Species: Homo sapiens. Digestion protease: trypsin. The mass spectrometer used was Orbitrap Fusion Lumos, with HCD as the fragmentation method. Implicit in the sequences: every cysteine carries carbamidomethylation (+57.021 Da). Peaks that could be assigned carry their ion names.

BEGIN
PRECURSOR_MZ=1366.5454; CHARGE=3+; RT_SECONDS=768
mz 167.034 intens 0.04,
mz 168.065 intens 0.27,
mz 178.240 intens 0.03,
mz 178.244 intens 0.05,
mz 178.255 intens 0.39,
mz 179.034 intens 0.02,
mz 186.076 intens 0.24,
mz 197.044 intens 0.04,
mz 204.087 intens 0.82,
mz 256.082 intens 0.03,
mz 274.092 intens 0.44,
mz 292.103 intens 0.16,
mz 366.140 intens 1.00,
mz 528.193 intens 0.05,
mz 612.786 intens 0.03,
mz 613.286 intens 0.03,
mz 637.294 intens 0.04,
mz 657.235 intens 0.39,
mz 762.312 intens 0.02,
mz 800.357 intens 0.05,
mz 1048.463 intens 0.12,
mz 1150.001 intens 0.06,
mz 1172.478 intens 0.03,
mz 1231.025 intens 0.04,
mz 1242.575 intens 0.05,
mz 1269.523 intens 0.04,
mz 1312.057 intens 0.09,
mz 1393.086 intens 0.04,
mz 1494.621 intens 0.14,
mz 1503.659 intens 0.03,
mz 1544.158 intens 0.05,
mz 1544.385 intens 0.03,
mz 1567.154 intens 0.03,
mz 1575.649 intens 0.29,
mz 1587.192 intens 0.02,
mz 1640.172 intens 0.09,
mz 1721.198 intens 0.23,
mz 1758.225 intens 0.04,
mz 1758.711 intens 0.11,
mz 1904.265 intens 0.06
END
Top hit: not identified
Precursor neutral mass: 4096.614 Da